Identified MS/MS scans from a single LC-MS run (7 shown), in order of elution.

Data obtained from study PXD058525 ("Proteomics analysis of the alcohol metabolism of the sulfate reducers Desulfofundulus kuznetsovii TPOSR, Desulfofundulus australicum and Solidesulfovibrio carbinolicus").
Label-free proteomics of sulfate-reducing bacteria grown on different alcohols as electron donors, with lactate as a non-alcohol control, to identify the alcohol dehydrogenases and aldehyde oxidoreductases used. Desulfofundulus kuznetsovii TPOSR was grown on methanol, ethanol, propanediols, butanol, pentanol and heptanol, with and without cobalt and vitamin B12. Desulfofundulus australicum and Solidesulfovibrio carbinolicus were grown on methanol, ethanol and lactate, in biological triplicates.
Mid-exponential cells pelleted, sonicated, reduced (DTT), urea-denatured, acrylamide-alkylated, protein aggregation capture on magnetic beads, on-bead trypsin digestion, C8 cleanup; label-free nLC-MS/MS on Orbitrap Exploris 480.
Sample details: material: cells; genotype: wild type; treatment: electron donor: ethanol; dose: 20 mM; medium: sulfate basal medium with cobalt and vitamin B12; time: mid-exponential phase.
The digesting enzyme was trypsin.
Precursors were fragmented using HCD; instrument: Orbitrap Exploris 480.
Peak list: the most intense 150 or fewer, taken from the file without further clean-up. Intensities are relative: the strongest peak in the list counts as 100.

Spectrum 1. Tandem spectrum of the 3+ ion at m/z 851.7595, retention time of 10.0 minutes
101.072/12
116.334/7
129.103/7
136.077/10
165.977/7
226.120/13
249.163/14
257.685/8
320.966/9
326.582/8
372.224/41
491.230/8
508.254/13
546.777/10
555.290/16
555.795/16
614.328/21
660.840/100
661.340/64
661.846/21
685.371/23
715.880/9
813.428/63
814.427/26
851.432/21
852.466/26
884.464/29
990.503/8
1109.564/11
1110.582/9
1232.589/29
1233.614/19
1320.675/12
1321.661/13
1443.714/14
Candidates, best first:
1. LYQQKAEEGGQPGGPQAGAAGGQPGAK at M+1 (strong, 90%)
Intensity explained: 83%
Observed mass: 2552.257 Da (M+1 peak)
Order taken from the database: L1-E8, G9-Q11, P12-G14, P15-Q16, G18-A19, G21-Q23, P24-K27
What each peak is: 101.072 is Q immonium | 129.103 is y1-H2O+ | 136.077 is Y immonium | 226.120 is int QP | 249.163 is a2+ | 372.224 is y4+ | 508.254 is int PGGPQA | 546.777 is y13-NH3++ | 555.290 is y13++ | 555.795 is y13++ 13C | 614.328 is y7+ | 660.840 is y16++ | 661.340 is y16++ 13C | 661.846 is y16++ 13C2 | 685.371 is y8+ | 813.428 is y10+ | 814.427 is y10+ 13C | 851.432 is precursor+++ | 884.464 is y11+ | 990.503 is b8+ | 1109.564 is y13+ | 1232.589 is b11+ | 1320.675 is y16+ | 1443.714 is b14+

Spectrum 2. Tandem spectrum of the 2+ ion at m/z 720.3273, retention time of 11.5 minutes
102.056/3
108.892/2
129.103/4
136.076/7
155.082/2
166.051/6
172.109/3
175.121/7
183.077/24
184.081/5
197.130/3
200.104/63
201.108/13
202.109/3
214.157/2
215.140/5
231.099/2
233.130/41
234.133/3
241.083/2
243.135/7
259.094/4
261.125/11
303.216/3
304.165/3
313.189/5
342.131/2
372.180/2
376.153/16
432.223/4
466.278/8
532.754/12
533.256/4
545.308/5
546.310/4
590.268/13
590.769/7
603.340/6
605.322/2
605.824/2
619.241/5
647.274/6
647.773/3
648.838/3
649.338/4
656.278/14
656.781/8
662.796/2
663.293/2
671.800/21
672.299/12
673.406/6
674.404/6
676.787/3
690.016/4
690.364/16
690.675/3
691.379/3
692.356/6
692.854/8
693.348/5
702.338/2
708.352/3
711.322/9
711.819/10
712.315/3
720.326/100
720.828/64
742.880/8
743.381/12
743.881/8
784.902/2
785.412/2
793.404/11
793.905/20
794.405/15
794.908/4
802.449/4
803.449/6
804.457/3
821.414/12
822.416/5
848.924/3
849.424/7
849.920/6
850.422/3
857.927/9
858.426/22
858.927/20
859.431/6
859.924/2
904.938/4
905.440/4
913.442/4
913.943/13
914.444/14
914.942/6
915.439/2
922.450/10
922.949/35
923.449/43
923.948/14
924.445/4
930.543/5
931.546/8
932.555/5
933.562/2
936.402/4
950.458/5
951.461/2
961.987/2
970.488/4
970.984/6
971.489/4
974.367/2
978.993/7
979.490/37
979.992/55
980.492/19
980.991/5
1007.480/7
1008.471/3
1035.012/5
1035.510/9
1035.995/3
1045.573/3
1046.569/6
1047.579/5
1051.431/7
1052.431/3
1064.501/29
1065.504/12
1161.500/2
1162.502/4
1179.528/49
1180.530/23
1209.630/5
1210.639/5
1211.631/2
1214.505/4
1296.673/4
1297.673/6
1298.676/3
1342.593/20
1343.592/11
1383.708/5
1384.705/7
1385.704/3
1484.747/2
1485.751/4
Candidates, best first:
1. PYDGGEMSHYRK (very strong, 99%)
Intensity explained: 39%
Observed mass: 1438.640 Da
Termini: one end was not made by the enzyme
Order taken from the database: M7-S8
What each peak is: 102.056 is E immonium | 129.103 is y1-H2O+ | 136.076 is Y immonium | 233.130 is a2+ | 234.133 is a2+ 13C | 261.125 is b2+ | 303.216 is y2+ | 376.153 is b3+ | 466.278 is y3+ | 532.754 is y9++ | 533.256 is y9++ 13C | 590.268 is y10++ | 590.769 is y10++ 13C | 603.340 is y4+ | 619.241 is b6+ | 647.274 is b11++ | 647.773 is b11++ 13C | 662.796 is y11-H2O++ | 663.293 is y11-H2O++ 13C | 671.800 is y11++ | 672.299 is y11++ 13C | 711.322 is precursor-H2O++ | 711.819 is precursor-NH3++ | 712.315 is precursor-NH3++ 13C | 720.326 is precursor++ | 720.828 is precursor++ 13C | 821.414 is y6+ | 822.416 is y6+ 13C | 950.458 is y7+ | 951.461 is y7+ 13C | 974.367 is b9+ | 1007.480 is y8+ | 1064.501 is y9+ | 1065.504 is y9+ 13C | 1162.502 is y10-NH3+ | 1179.528 is y10+ | 1180.530 is y10+ 13C | 1342.593 is y11+ | 1343.592 is y11+ 13C

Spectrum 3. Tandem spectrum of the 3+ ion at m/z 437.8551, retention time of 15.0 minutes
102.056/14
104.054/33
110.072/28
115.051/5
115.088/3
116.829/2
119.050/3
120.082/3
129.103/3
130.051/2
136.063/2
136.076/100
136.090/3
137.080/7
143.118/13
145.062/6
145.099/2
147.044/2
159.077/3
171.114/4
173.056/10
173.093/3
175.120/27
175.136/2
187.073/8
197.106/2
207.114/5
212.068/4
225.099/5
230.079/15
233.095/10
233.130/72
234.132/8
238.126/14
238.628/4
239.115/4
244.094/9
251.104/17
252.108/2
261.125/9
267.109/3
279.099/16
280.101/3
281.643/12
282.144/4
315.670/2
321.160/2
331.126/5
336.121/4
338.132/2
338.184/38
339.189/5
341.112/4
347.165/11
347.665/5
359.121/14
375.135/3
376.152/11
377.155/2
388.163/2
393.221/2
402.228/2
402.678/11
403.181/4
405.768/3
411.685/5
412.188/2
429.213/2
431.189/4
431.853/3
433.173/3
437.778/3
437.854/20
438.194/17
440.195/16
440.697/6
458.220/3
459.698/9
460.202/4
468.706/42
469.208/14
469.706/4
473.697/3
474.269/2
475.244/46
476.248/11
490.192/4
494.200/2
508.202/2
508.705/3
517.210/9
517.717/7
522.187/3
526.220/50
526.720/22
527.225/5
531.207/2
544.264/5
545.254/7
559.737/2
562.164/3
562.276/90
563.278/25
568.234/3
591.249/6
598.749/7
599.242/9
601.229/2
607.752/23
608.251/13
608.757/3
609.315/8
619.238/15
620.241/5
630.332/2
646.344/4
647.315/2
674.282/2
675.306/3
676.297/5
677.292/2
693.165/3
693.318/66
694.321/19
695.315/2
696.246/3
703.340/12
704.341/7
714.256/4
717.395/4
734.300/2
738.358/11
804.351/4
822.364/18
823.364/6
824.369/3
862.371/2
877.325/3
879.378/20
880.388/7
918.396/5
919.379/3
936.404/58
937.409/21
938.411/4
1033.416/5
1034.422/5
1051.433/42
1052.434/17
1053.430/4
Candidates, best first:
1. PYDGGEMSHYR (very strong, 99%)
Intensity explained: 86%
Observed mass: 1310.543 Da
Termini: one end was not made by the enzyme
Order taken from the database: none
What each peak is: 102.056 is E immonium | 104.054 is M immonium | 110.072 is H immonium | 115.051 is int GG | 136.076 is Y immonium | 137.080 is Y immonium 13C | 145.062 is int DG-CO | 159.077 is int GE-CO | 173.056 is int DG | 175.120 is y1+ | 187.073 is int GE | 197.106 is int SH-CO | 225.099 is int SH | 230.079 is int DGG | 233.130 is a2+ | 234.132 is a2+ 13C | 238.126 is y3++ | 238.628 is y3++ 13C | 244.094 is int GGE | 251.104 is int YD-CO | 252.108 is int YD-CO 13C | 261.125 is b2+ | 279.099 is int YD | 280.101 is int YD 13C | 281.643 is y4++ | 282.144 is y4++ 13C | 321.160 is y2-NH3+ | 336.121 is int YDG | 338.184 is y2+ | 339.189 is y2+ 13C | 347.165 is y5++ | 347.665 is y5++ 13C | 359.121 is int DGGE | 375.135 is int GGEM | 376.152 is b3+ | 377.155 is b3+ 13C | 388.163 is int SHY | 402.678 is y6-H2O++ | 403.181 is y6-H2O++ 13C | 411.685 is y6++ | 412.188 is y6++ 13C | 431.189 is y7-H2O++ | 431.853 is precursor-H2O+++ | 433.173 is b4+ | 437.854 is precursor+++ | 440.195 is y7++ | 440.697 is y7++ 13C | 458.220 is y3-NH3+ | 459.698 is y8-H2O++ | 460.202 is y8-H2O++ 13C | 468.706 is y8++ | 469.208 is y8++ 13C | 469.706 is y8++ 13C2 | 475.244 is y3+ | 476.248 is y3+ 13C | 490.192 is b5+ | 517.210 is y9-H2O++ | 517.717 is y9-H2O++ 13C | 526.220 is y9++ | 526.720 is y9++ 13C | 527.225 is y9++ 13C2 | 544.264 is y4-H2O+ | 545.254 is y4-NH3+ | 562.276 is y4+ | 563.278 is y4+ 13C | 598.749 is y10-H2O++ | 599.242 is y10-NH3++ | 601.229 is b6-H2O+ | 607.752 is y10++ | 608.251 is y10++ 13C | 608.757 is y10++ 13C2 | 619.238 is b6+ | 620.241 is b6+ 13C | 675.306 is y5-H2O+ | 676.297 is y5-NH3+ | 693.318 is y5+ | 694.321 is y5+ 13C | 804.351 is y6-H2O+ | 822.364 is y6+ | 823.364 is y6+ 13C | 824.369 is y6+ 13C2 | 879.378 is y7+ | 880.388 is y7+ 13C | 918.396 is y8-H2O+ | 919.379 is y8-NH3+ | 936.404 is y8+ | 937.409 is y8+ 13C | 938.411 is y8+ 13C2 | 1033.416 is y9-H2O+ | 1034.422 is y9-H2O+ 13C | 1051.433 is y9+ | 1052.434 is y9+ 13C | 1053.430 is y9+ 13C2

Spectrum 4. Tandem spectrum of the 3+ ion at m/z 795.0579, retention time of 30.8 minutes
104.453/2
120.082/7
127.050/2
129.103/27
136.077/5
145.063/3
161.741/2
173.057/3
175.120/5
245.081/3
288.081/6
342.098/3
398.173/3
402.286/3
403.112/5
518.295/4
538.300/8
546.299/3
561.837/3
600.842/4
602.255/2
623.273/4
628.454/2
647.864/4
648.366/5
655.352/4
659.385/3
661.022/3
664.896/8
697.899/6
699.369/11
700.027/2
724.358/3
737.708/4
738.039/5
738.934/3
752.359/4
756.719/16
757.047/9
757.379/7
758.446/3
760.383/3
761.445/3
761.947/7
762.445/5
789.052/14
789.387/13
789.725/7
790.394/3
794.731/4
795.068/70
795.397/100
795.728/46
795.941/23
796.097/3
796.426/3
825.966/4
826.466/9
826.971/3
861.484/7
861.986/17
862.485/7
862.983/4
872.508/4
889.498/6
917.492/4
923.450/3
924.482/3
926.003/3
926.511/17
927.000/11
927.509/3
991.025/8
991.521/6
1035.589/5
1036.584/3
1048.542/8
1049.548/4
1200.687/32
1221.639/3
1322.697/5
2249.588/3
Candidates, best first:
1. DGDDEEAEKVRLTSLADYVTR at M+1 (very strong, 99%)
Intensity explained: 25%
Observed mass: 2382.152 Da (M+1 peak)
Order taken from the database: D1-G2, K9-V10, R11-T13, S14-D17, Y18-T20
What each peak is: 136.077 is Y immonium | 145.063 is a2+ | 173.057 is b2+ | 175.120 is y1+ | 288.081 is b3+ | 403.112 is b4+ | 538.300 is y4+ | 647.864 is y11++ | 648.366 is y11++ 13C | 761.445 is y13++ | 761.947 is y13++ 13C | 762.445 is y13++ 13C2 | 789.052 is precursor-NH3+++ | 789.387 is precursor-NH3+++ 13C | 789.725 is precursor-NH3+++ 13C2 | 825.966 is y14++ | 826.466 is y14++ 13C | 826.971 is y14++ 13C2 | 861.484 is y15++ | 861.986 is y15++ 13C | 862.485 is y15++ 13C2 | 862.983 is y15++ 13C3 | 917.492 is y16-NH3++ | 924.482 is y8+ | 926.003 is y16++ | 926.511 is y16++ 13C

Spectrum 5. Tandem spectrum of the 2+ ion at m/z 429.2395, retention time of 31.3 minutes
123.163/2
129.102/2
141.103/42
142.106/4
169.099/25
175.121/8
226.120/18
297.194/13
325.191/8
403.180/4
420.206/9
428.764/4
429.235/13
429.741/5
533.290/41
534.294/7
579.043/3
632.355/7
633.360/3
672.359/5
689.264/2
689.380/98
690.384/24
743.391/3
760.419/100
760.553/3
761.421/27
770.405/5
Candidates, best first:
1. PAGVIMNR (very strong, 99%)
Intensity explained: 92%
Observed mass: 856.464 Da
Termini: one end was not made by the enzyme
Order taken from the database: M6-N7
What each peak is: 141.103 is a2+ | 142.106 is a2+ 13C | 169.099 is b2+ | 175.121 is y1+ | 226.120 is b3+ | 297.194 is a4+ | 325.191 is b4+ | 403.180 is y3-NH3+ | 420.206 is y3+ | 533.290 is y4+ | 534.294 is y4+ 13C | 632.355 is y5+ | 633.360 is y5+ 13C | 672.359 is y6-NH3+ | 689.380 is y6+ | 690.384 is y6+ 13C | 743.391 is y7-NH3+ | 760.419 is y7+ | 761.421 is y7+ 13C

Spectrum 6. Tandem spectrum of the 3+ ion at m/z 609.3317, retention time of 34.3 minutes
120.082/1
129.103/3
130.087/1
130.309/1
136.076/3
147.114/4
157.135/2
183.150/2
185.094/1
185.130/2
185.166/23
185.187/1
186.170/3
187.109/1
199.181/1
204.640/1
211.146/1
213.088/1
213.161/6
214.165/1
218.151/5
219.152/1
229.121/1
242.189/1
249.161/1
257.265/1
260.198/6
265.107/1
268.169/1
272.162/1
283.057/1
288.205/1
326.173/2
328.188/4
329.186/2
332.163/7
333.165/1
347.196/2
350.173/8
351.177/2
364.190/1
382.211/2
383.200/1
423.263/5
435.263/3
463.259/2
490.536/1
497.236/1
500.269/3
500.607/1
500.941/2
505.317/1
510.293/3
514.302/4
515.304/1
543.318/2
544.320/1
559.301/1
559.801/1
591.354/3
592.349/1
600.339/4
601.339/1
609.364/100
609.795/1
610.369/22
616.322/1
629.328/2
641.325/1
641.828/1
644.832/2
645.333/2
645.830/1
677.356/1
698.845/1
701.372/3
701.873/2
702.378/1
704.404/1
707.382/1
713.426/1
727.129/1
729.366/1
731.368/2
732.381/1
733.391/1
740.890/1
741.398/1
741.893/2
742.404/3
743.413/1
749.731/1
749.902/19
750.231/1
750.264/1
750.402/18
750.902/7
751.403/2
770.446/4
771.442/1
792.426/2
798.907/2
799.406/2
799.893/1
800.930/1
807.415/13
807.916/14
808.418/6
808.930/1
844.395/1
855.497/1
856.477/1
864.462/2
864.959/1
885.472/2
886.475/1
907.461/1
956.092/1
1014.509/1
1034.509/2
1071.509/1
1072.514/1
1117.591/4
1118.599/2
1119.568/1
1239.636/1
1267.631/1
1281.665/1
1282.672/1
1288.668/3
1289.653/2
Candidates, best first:
1. VIDPLGNPIDGLGPVEAK with a sodium ion in place of a proton (+21.982 Da); the site is not settled (strong, 90%)
Observed mass: 1824.973 Da
What each peak is: 129.103 is y1-H2O+ | 130.087 is y1-NH3+ | 147.114 is y1+ | 183.150 is int PL-CO | 185.094 is int DP-CO | 185.166 is a2+ | 186.170 is a2+ 13C | 211.146 is int PL | 213.088 is int DP | 213.161 is b2+ | 214.165 is b2+ 13C | 218.151 is y2+ | 219.152 is y2+ 13C | 229.121 is int ID | 268.169 is int PLG | 272.162 is y5++ | 326.173 is int IDP | 328.188 is b3+ | 329.186 is y3-H2O+ | 347.196 is y3+ | 382.211 is int PLGN | 500.269 is y15+++ | 500.607 is y15+++ 13C | 500.941 is y15+++ 13C2 | 543.318 is y5+ | 544.320 is y5+ 13C | 559.301 is y11++ | 559.801 is y11++ 13C | 592.349 is int PLGNPI | 600.339 is y6+ | 601.339 is y6+ 13C | 616.322 is y12++ | 644.832 is y13++ | 645.333 is y13++ 13C | 645.830 is y13++ 13C2 | 701.372 is y14++ | 701.873 is y14++ 13C | 702.378 is y14++ 13C2 | 713.426 is y7+ | 740.890 is y15-H2O++ | 749.902 is y15++ | 750.402 is y15++ 13C | 750.902 is y15++ 13C2 | 751.403 is y15++ 13C3 | 770.446 is y8+ | 771.442 is y8+ 13C | 798.907 is y16-NH3++ | 799.406 is y16-NH3++ 13C | 807.415 is y16++ | 807.916 is y16++ 13C | 808.418 is y16++ 13C2 | 907.461 is y9+ | 1117.591 is y11+ | 1118.599 is y11+ 13C | 1288.668 is y13+

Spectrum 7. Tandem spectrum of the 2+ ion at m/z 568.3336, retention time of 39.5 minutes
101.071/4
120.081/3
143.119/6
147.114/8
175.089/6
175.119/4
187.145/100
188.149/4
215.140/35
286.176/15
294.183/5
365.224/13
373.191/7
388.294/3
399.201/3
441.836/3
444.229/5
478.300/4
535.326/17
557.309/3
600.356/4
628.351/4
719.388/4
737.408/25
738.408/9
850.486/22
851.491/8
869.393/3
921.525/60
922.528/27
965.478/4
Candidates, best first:
1. TLALW[Oxidation]GLAFK (strong, 90%)
Intensity explained: 88%
Observed mass: 1134.653 Da
Order taken from the database: T1-L2
What each peak is: 120.081 is F immonium | 147.114 is y1+ | 187.145 is a2+ | 188.149 is a2+ 13C | 215.140 is b2+ | 286.176 is b3+ | 294.183 is y2+ | 365.224 is y3+ | 373.191 is int LW[Oxidation]G | 444.229 is int ALW[Oxidation]G | 478.300 is y4+ | 535.326 is y5+ | 737.408 is y6+ | 738.408 is y6+ 13C | 850.486 is y7+ | 851.491 is y7+ 13C | 921.525 is y8+ | 922.528 is y8+ 13C